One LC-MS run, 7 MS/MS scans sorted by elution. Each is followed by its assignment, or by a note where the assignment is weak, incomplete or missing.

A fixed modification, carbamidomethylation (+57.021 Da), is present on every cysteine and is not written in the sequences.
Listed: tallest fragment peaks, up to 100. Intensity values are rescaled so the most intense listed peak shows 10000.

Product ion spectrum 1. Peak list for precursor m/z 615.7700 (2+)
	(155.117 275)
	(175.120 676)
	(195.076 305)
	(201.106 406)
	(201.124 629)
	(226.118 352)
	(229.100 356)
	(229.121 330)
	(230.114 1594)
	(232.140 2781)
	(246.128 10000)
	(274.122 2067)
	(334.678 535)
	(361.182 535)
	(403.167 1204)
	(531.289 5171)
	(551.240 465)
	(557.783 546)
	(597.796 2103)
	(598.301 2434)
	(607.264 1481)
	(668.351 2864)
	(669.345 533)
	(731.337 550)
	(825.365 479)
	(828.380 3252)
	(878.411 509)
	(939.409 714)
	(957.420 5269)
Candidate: CIECHGVE[+14.0157]GR
Match confidence: toss-up
Also possible: -
What each peak is: [(175.120, "y1"), (232.140, "y2"), (531.289, "y5"), (668.351, "y6"), (334.678, "y6²⁺"), (828.380, "y7"), (957.420, "y8"), (274.122, "b2"), (403.167, "b3"), (939.409, "y8-H2O"), (246.128, "a2"), (607.264, "precursor-NH3²⁺")]

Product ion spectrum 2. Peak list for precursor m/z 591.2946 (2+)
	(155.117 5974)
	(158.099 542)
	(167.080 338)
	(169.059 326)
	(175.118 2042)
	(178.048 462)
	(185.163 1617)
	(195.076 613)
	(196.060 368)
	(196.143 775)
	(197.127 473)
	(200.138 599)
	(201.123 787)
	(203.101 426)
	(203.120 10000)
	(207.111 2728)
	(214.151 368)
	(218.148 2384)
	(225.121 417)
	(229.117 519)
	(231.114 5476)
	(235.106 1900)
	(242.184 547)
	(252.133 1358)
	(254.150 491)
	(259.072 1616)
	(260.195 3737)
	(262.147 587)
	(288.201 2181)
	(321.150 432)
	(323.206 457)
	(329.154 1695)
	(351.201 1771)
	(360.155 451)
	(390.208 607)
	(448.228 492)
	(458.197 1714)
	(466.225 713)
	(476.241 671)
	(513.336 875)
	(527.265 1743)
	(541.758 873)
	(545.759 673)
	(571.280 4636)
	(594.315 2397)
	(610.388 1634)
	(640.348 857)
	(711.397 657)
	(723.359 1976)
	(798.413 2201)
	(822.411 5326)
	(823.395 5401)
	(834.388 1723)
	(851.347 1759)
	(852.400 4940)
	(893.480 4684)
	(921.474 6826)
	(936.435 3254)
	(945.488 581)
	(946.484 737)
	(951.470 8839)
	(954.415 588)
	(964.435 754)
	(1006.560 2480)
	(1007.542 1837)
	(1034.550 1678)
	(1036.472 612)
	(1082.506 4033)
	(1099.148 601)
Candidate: VMVEEGPSIAK, carrying a sodium ion in place of a proton (+21.982 Da) at an undetermined site
Match confidence: very likely
Also possible: -
What each peak is: [(218.148, "y2"), (723.359, "y7"), (852.400, "y8"), (951.470, "y9"), (476.241, "y9²⁺"), (1082.506, "y10"), (541.758, "y10²⁺"), (231.114, "b2"), (851.347, "b8"), (964.435, "b9"), (200.138, "y2-H2O"), (201.123, "y2-NH3"), (834.388, "y8-H2O"), (203.120, "a2"), (936.435, "a9"), (360.155, "MVE internal")]

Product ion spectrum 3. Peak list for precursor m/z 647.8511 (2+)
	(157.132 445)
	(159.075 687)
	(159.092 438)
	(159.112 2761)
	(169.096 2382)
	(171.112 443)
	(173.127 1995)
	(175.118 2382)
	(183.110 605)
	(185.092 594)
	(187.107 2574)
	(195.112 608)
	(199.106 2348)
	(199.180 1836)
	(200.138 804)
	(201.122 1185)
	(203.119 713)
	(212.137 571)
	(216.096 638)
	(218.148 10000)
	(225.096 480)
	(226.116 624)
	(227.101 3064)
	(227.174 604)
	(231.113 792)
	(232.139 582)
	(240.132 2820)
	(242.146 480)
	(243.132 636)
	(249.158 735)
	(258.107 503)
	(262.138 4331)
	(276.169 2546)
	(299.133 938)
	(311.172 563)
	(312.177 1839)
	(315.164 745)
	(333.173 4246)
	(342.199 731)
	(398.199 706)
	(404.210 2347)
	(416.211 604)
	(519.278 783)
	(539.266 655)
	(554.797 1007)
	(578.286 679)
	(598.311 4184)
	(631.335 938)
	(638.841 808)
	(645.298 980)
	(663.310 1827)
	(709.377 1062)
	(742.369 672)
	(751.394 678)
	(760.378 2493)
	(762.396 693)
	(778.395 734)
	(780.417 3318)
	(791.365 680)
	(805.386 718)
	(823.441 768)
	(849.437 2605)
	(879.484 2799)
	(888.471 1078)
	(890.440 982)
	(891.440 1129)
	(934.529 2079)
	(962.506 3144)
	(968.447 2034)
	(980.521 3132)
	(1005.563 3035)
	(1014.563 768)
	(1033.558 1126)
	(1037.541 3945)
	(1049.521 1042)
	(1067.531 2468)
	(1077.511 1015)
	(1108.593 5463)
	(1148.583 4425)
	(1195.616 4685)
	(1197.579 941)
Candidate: not identified

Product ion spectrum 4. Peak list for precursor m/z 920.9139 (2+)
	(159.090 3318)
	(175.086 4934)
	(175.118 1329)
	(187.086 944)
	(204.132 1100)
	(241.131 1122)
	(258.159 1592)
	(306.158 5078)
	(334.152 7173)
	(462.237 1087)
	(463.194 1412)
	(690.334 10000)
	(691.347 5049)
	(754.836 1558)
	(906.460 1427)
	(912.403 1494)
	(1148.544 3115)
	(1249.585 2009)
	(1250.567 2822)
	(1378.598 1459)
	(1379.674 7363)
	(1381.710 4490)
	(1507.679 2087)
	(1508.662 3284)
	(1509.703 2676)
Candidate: FWEETNESKPMWTR
Match confidence: very likely
Also possible: -
Share of listed intensity explained: 48% | Specificity: one end was not made by the enzyme
What each peak is: [(175.118, "y1"), (690.334, "y5"), (1148.544, "y9"), (1249.585, "y10"), (1507.679, "y12"), (334.152, "b2"), (463.194, "b3"), (306.158, "a2"), (912.403, "precursor-NH3²⁺"), (159.090, "imm. W")]

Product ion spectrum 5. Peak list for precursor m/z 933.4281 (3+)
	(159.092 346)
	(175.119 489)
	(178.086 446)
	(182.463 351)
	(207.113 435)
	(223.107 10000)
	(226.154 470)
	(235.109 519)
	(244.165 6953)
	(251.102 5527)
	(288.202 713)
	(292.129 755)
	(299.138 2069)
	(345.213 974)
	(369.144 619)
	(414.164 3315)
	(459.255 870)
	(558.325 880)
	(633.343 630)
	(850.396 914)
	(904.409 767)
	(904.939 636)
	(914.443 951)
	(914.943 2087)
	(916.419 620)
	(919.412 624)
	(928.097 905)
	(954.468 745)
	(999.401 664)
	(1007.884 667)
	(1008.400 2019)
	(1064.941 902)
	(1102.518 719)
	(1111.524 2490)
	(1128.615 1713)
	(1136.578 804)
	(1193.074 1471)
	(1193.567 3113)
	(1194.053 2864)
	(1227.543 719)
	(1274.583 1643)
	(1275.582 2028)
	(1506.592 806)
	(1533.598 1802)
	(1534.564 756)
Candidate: SYYYGEEVGYWNHGDTALIVNTPK and a sodium ion in place of a proton (+21.982 Da), position not fixed by the fragments
Match confidence: toss-up
Also possible: -
What each peak is: [(244.165, "y2"), (345.213, "y3"), (459.255, "y4"), (558.325, "y5"), (1128.615, "y11"), (633.343, "y12²⁺"), (1111.524, "y20²⁺"), (1193.074, "y21²⁺"), (1274.583, "y22²⁺"), (904.409, "y23³⁺"), (251.102, "b2"), (414.164, "b3"), (1533.598, "b12"), (1007.884, "b17²⁺"), (1227.543, "b21²⁺"), (226.154, "y2-H2O"), (1102.518, "y20-H2O²⁺"), (223.107, "a2"), (159.092, "imm. W"), (1193.567, "y21²⁺+i")]

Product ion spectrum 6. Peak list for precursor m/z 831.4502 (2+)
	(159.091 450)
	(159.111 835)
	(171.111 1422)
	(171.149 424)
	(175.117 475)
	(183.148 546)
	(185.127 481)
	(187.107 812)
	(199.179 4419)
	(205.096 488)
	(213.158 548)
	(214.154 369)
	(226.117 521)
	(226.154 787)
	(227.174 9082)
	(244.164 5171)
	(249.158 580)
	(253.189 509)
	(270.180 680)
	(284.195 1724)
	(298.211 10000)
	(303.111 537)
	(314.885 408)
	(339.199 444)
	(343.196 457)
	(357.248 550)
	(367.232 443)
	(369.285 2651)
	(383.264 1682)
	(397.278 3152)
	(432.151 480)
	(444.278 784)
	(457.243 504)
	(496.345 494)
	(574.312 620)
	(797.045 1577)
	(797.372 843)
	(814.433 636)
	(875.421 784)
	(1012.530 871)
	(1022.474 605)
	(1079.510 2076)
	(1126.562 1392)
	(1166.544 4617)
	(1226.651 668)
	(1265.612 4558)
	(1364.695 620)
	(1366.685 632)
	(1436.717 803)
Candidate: LIAVVSGFCQE[+14.0157]SLPK
Match confidence: very likely
Also possible: -
Share of listed intensity explained: 78%
What each peak is: [(244.164, "y2"), (357.248, "y3"), (444.278, "y4"), (875.421, "y7"), (1079.510, "y9"), (1166.544, "y10"), (1265.612, "y11"), (227.174, "b2"), (298.211, "b3"), (397.278, "b4"), (496.345, "b5"), (226.154, "y2-H2O"), (199.179, "a2"), (369.285, "a4"), (159.111, "VS-CO internal"), (171.111, "AV internal"), (185.127, "IA internal"), (187.107, "VS internal"), (205.096, "GF internal"), (270.180, "AVV internal"), (284.195, "IAV internal"), (343.196, "VVSG internal"), (383.264, "IAVV internal"), (432.151, "CQE[+14.0157] internal")]

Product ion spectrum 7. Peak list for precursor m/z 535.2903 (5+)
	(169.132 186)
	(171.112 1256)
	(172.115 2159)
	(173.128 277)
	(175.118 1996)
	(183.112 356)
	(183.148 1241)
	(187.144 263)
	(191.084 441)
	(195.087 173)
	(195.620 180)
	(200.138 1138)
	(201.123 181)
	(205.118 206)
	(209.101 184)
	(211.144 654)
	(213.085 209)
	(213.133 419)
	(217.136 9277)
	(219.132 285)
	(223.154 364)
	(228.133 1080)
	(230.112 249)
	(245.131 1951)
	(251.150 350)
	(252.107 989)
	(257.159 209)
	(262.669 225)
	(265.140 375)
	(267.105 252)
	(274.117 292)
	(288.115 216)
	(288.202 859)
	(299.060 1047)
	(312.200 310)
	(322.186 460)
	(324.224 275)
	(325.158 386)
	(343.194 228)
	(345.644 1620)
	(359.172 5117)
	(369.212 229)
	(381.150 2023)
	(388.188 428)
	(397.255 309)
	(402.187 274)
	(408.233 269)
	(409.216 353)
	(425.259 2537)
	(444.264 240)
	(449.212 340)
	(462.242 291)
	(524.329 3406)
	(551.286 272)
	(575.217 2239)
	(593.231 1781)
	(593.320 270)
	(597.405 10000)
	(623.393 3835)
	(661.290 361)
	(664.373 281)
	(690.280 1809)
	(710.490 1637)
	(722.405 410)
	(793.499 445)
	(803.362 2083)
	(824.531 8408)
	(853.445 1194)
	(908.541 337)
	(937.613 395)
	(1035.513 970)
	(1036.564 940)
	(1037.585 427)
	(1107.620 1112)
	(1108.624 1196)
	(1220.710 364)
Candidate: GGTDPDPLTAAILVELAGADGLVVHLR picked at isotope +2
Match confidence: very likely
Also possible: -
Share of listed intensity explained: 20%
What each peak is: [(175.118, "y1"), (288.202, "y2"), (425.259, "y3"), (213.133, "y3²⁺"), (524.329, "y4"), (262.669, "y4²⁺"), (623.393, "y5"), (312.200, "y5²⁺"), (793.499, "y7"), (397.255, "y7²⁺"), (908.541, "y8"), (1107.620, "y11"), (1220.710, "y12"), (408.233, "y3-NH3"), (1108.624, "y11+i")]

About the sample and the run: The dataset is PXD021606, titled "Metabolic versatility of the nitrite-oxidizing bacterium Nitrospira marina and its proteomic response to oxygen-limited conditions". The sample comes from Nitrospira marina Nb-295. Nitrospira marina Nb-295 genome was analysed and its physiology tested; the proteome was compared between cultures grown at atmospheric O2 (~200 µM) and O2-limiting conditions (~5.6 µM). Cells were harvested in exponential growth from replicate cultures of each treatment and analysed by shotgun proteomics with spectral counting. Filtered fixed cells lysed in SDS buffer; tube-gel trypsin digestion with reduction/alkylation; nanoLC C18 160 min gradient on Q Exactive Orbitrap, data-dependent top 15 MS/MS, m/z 380-1580. The sample: strain: Nb-295; material: cells. The protease used was trypsin. The spectra were recorded on Q Exactive.